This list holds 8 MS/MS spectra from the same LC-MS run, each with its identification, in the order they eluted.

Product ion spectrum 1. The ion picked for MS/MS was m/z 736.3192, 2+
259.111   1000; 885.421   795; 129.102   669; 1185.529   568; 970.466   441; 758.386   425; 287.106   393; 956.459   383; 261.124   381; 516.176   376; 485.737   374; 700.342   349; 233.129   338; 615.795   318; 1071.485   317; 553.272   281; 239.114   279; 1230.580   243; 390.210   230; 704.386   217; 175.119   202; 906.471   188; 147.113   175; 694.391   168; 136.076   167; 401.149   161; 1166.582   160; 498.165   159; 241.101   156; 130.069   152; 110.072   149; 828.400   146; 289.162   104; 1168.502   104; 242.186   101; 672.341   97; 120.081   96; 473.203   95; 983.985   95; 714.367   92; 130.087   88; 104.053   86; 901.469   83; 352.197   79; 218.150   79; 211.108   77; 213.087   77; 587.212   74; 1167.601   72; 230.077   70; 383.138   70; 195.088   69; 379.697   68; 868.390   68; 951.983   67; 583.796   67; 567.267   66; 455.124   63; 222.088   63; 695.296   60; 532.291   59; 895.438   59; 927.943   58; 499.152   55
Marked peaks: y_1 +R = 175.119, y_2 +N = 289.162, y_3 +T = 390.210, y_4 +Y = 553.272, y_5 +F = 700.342, y_6 +Q = 828.400, y_7 +G = 885.421, y_8 +A = 956.459, y_9 +D = 1071.485, y_10 +N = 1185.529, b_2 +[+26.0157]-EM = 287.106, b_3 +N = 401.149, b_4 +D = 516.176, b_5 +A = 587.212, y_7-NH3 = 868.390, y_10-NH3 = 1168.502, b_3-H2O = 383.138, b_4-H2O = 498.165, b_4-NH3 = 499.152, a_2 = 259.111, internal ND = 230.077, immonium M = 104.053, immonium F = 120.081, immonium Y = 136.076
Matches:
  [+26.0157]-EMNDAGQFYTNR | very likely
Backbone bonds with an ion: 10 of 11
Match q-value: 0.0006

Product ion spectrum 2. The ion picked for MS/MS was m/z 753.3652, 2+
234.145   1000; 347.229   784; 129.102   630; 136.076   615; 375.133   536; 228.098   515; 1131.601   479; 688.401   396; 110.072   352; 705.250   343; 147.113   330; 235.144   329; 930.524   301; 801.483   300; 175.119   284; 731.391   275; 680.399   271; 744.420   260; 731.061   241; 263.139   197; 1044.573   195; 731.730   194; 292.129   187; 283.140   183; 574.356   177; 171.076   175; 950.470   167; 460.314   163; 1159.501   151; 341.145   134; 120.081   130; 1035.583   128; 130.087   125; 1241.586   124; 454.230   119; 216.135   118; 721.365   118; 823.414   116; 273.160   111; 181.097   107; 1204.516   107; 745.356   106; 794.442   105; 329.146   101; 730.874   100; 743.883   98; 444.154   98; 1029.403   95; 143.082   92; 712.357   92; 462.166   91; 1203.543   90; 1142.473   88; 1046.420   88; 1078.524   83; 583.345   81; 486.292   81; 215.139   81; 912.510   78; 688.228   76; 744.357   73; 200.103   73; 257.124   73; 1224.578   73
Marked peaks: y_1 +K = 147.113, y_2 +S = 234.145, y_3 +I = 347.229, y_4 +I = 460.314, y_5 +N = 574.356, y_6 +N = 688.401, y_7 +L = 801.483, y_8 +E = 930.524, y_9 +N = 1044.573, y_10 +S = 1131.601, b_2 +[+26.0157]-SG = 171.076, b_3 +G = 228.098, b_4 +M[+15.9949] = 375.133, b_5 +S = 462.166, b_7 +NE = 705.250, b_10 +LNN = 1046.420, b_11 +I = 1159.501, y_1-H2O = 129.102, y_1-NH3 = 130.087, y_2-H2O = 216.135, y_8-H2O = 912.510, b_5-H2O = 444.154, b_7-NH3 = 688.228, b_10-NH3 = 1029.403, b_11-NH3 = 1142.473, a_2 = 143.082, a_3 = 200.103, prec-CH4SO(2+) = 721.365, prec-H2O(2+) = 744.357
Matches:
  [+26.0157]-SGGM[+15.9949]SNELNNIISK | very likely
Backbone bonds with an ion: 12 of 13
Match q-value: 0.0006

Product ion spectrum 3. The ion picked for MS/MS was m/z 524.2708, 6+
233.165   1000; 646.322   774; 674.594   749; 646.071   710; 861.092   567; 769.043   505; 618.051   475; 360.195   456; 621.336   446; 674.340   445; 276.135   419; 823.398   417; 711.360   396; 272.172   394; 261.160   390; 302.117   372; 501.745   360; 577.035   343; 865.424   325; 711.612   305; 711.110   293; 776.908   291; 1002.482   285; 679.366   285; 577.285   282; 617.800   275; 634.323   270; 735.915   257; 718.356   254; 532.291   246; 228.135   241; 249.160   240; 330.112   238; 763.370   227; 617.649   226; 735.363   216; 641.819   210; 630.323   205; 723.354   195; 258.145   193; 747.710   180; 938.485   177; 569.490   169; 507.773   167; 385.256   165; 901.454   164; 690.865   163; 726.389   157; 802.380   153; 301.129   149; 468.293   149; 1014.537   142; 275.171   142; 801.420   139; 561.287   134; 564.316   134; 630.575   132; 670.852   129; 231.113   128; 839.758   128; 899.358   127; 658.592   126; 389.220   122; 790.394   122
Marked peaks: y_2 +PR = 272.172, y_3 +L = 385.256, y_4 +M[+15.9949] = 532.291, y_6 +AD = 718.356, y_7 +F = 865.424, y_8 +H = 1002.482, y_8(2+) = 501.745, y_10(2+) +HK = 634.323, y_11(2+) +I = 690.865, y_12(2+) +A = 726.389, y_13(2+) +T = 776.908, y_14(3+) +E = 561.287, y_18(3+) = 723.354, y_19(3+) +H = 769.043, y_20(3+) +Y = 823.398, y_21(3+) +L = 861.092, b_3 +AVG = 228.135, y_4-CH4SO = 468.293, y_8-CH4SO = 938.485, internal GAF = 276.135, internal GAFI = 389.220
Matches:
  AVGAFILYHDKENETAIHKHFADM[+15.9949]LPR via the M+1 peak | near certain
Backbone bonds with an ion: 16 of 26
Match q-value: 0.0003

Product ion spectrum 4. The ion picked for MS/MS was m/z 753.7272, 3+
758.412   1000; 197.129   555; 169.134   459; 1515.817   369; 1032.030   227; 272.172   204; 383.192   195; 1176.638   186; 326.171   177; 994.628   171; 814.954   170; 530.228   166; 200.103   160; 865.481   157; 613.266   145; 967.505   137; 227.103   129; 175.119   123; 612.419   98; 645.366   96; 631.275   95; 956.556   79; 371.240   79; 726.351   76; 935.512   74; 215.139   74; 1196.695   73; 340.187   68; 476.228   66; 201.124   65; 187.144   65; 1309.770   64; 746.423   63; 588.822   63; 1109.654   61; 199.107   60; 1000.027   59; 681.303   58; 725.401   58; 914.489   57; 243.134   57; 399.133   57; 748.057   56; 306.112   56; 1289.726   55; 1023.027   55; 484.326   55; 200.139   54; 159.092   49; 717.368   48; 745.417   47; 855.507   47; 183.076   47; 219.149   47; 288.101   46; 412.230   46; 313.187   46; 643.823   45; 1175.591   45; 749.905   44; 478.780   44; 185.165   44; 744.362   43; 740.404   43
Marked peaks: y_1 +R = 175.119, y_2 +P = 272.172, y_3 +V = 371.240, y_4 +I = 484.326, y_5 +K = 612.419, y_7 +QD = 855.507, y_8 +T = 956.556, y_8(2+) = 478.780, y_10 +GY = 1176.638, y_10(2+) = 588.822, y_11 +L = 1289.726, y_11(2+) = 645.366, y_13 +PE = 1515.817, y_13(2+) = 758.412, y_14(2+) +L = 814.954, y_15(2+) +T = 865.481, y_17(2+) +GM[+15.9949] = 967.505, y_18(2+) +E = 1032.030, b_2 +[+26.0157]-VA = 197.129, b_3 +E = 326.171, b_4 +G = 383.192, b_5 +M[+15.9949] = 530.228, b_6 +T = 631.275, b_7 +L = 744.362, y_13-NH3(2+) = 749.905, y_17-CH4SO(2+) = 935.512, y_18-CH4SO(2+) = 1000.027, y_18-H2O(2+) = 1023.027, b_6-H2O = 613.266, b_7-H2O = 726.351, a_2 = 169.134, prec-NH3(3+) = 748.057, internal TL-CO = 187.144, internal PE-CO = 199.107, internal TL = 215.139, internal PE = 227.103, internal EL = 243.134, internal GM[+15.9949]T-H2O = 288.101, internal GM[+15.9949]T = 306.112, internal LPE = 340.187
Matches:
  [+26.0157]-VAEGM[+15.9949]TLPELGYTQDKIVPR | very likely
Backbone bonds with an ion: 15 of 19
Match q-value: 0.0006

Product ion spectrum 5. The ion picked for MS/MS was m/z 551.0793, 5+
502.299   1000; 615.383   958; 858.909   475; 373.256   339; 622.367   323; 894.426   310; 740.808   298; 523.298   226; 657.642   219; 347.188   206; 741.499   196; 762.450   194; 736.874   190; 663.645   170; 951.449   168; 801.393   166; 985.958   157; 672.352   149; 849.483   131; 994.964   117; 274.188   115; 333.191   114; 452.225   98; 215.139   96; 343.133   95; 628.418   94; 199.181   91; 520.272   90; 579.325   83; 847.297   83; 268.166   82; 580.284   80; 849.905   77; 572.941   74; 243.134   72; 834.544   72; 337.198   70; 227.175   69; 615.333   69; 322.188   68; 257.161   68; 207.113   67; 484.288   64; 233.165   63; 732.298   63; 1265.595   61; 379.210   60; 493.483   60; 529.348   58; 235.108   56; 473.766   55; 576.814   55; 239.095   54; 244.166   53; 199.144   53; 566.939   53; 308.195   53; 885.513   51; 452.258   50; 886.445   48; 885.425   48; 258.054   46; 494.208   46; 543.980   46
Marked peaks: y_2 +VR = 274.188, y_3 +V = 373.256, y_4 +E = 502.299, y_5 +L = 615.383, y_5(2+) = 308.195, y_6 +F = 762.450, y_7 +S = 849.483, b_3 +KAH = 337.198, b_4 +N[+0.9840] = 452.225, b_6 +GA = 580.284, b_7(2+) +L = 347.188, b_9(2+) +PR = 473.766, b_11(2+) +PW = 615.333, b_12(2+) +N = 672.352, b_13(2+) +E = 736.874, b_14(2+) +E = 801.393, b_15(2+) +D = 858.909, b_15(3+) = 572.941, b_16(2+) +A = 894.426, b_17(2+) +N = 951.449, b_18(2+) +S = 994.964, b_18(3+) = 663.645, y_2-NH3 = 257.161, y_4-H2O = 484.288, b_15-H2O(2+) = 849.905, b_16-H2O(2+) = 885.425, b_18-H2O(2+) = 985.958, internal VV = 199.144, internal SF-CO = 207.113, internal LE-CO = 215.139, internal SF = 235.108, internal LE = 243.134
Matches:
  KAHN[+0.9840]GALPRPWNEEDANSFLEVVR via the M+1 peak | very likely
Backbone bonds with an ion: 17 of 23

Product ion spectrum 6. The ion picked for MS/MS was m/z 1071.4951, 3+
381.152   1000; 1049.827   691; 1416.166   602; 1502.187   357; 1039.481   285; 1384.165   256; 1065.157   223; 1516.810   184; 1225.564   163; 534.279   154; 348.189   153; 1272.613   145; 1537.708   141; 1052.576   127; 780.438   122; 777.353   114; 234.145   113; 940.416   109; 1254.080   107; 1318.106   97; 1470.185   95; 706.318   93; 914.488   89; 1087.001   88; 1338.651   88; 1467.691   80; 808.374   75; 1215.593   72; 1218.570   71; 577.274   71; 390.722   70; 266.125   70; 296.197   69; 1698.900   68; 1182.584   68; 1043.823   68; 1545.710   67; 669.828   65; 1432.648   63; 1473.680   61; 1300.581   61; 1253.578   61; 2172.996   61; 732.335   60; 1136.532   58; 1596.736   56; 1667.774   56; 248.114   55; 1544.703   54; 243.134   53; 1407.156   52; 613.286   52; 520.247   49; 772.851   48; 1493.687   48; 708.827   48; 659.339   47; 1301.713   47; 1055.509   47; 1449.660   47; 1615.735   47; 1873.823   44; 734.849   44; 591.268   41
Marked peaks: y_2 +SK = 234.145, y_3 +N = 348.189, y_6 +RYI = 780.438, y_6(2+) = 390.722, y_9(2+) +TAD = 534.279, y_10 +D = 1182.584, y_12(2+) +SM[+15.9949] = 708.827, y_13 +Q = 1544.703, y_13(2+) = 772.851, y_14 +A = 1615.735, y_14(2+) = 808.374, y_16 +EE = 1873.823, y_18 +WL = 2172.996, y_18(2+) = 1087.001, y_19(2+) +V = 1136.532, y_21(2+) +AY = 1253.578, y_22(2+) +E = 1318.106, y_24(2+) +PV = 1416.166, y_25(2+) +D = 1473.680, y_26(2+) +G = 1502.187, y_27(2+) +A = 1537.708, b_3 +HAG = 266.125, b_4 +D = 381.152, b_6 +PV = 577.274, b_7 +E = 706.318, b_8 +A = 777.353, b_9 +Y = 940.416, b_10 +V = 1039.481, b_10(2+) = 520.247, b_11 +W = 1225.564, b_11(2+) = 613.286, b_12 +L = 1338.651, b_12(2+) = 669.828, b_13 +E = 1467.691, b_14 +E = 1596.736, b_15 +A = 1667.774, b_25(2+) = 1432.648, y_24-CH4SO(2+) = 1384.165, y_24-H2O(2+) = 1407.156, y_26-CH4SO(2+) = 1470.185, y_26-NH3(2+) = 1493.687, b_3-H2O = 248.114, prec-CH4SO(3+) = 1049.827, prec-H2O(3+) = 1065.157, internal LE = 243.134, internal PVEAYV = 659.339, y_21(2+) M+1 = 1254.080, y_13 M+1 = 1545.710
Matches:
  HAGDPVEAYVWLEEAQSM[+15.9949]DTADRYINSK via the M+1 peak | near certain
Backbone bonds with an ion: 20 of 27
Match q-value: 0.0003

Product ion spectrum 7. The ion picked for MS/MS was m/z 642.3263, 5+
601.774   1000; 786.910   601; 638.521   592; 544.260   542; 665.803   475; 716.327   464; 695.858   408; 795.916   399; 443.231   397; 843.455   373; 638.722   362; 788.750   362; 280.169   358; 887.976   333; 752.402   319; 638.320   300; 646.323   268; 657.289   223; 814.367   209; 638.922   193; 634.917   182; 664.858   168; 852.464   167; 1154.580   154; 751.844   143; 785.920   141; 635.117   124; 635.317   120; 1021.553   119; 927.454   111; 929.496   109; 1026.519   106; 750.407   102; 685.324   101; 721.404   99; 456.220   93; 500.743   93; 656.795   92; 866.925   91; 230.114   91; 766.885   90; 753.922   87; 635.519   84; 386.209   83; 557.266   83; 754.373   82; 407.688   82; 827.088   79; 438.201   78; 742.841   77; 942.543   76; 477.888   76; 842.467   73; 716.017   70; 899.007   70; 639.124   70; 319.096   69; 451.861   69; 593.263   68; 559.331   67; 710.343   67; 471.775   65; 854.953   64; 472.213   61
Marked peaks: y_4 = 559.331, y_4(2+) = 280.169, y_6(2+) +PD = 386.209, y_7(2+) +N = 443.231, y_8(2+) +D = 500.743, y_9(2+) +S = 544.260, y_10(2+) +D = 601.774, y_11(2+) +Q = 665.803, y_12(2+) +T = 716.327, y_12(3+) = 477.888, y_13(2+) +A = 751.844, b_4 = 456.220, b_5 +T = 557.266, b_6 +Q = 685.324, b_7 +E = 814.367, b_7(2+) = 407.688, b_8 +L = 927.454, b_9 +V = 1026.519, b_10 +Q = 1154.580, b_11(2+) +H = 646.323, b_12(2+) +V = 695.858, b_13(2+) +L = 752.402, b_14(2+) +S = 795.916, b_15(2+) +L = 852.464, b_16(2+) +A = 887.976, y_10-NH3(2+) = 593.263, y_11-H2O(2+) = 656.795, y_11-NH3(2+) = 657.289, y_13-H2O(2+) = 742.841, b_14-H2O(2+) = 786.910, b_15-H2O(2+) = 843.455, b_17-H2O(2+) = 929.496, prec-H2O(5+) = 638.320, prec-NH3(5+) = 638.521, internal TQ = 230.114, prec-NH3(5+) M+1 = 638.722, prec-NH3(5+) M+2 = 638.922, prec-NH3(5+) M+3 = 639.124
Matches:
  RPSDTQELVQHVLSLATQDSDNPDLRDR via the M+2 peak | near certain
Backbone bonds with an ion: 20 of 27
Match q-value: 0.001

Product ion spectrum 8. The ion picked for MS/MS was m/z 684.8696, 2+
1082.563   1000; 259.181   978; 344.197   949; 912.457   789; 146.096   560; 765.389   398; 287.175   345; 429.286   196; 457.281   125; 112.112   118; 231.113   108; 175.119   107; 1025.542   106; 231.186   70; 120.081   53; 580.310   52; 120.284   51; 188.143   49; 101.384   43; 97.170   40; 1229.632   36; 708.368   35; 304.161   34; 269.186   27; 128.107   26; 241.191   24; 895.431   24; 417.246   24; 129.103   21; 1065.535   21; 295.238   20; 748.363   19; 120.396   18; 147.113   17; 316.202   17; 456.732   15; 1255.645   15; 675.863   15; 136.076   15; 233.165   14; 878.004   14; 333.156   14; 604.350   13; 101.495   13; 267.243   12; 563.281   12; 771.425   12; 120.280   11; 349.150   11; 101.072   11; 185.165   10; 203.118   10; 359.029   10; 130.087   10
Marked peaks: y_1 +R = 175.119, y_2 +E = 304.161, y_3 +L = 417.246, y_4 +Y = 580.310, y_5 +Q = 708.368, y_6 +G = 765.389, y_7 +F = 912.457, y_7(2+) = 456.732, y_8 +I = 1025.542, y_9 +G = 1082.563, y_10 +F = 1229.632, b_2 +[+26.0157]-IF = 287.175, b_3 +G = 344.197, b_4 +I = 457.281, b_5 +F = 604.350, y_4-NH3 = 563.281, y_6-NH3 = 748.363, y_7-NH3 = 895.431, y_9-NH3 = 1065.535, b_7-H2O = 771.425, a_1 = 112.112, a_2 = 259.181, a_3 = 316.202, a_4 = 429.286, prec-H2O(2+) = 675.863, internal FGQ = 333.156, internal GQY = 349.150, immonium Q = 101.072, immonium F = 120.081, immonium Y = 136.076
Matches:
  [+26.0157]-IFGIFGQYLER | very likely
Backbone bonds with an ion: 10 of 10
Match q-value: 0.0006

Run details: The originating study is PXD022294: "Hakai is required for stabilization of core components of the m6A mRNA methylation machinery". The specimen is from Drosophila melanogaster. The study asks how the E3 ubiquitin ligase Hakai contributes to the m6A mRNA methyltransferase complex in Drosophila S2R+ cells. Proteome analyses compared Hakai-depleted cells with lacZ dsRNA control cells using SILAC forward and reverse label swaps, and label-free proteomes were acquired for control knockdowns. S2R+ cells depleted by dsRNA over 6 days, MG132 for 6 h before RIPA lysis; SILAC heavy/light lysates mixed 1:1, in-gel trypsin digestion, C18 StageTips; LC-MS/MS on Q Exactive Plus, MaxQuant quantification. Experimental condition: strain: S2R+; material: cells; genotype: control knockdown (lacZ dsRNA). Protein digestion was performed with trypsin. Fragment spectra were generated by HCD and measured on Q Exactive Plus.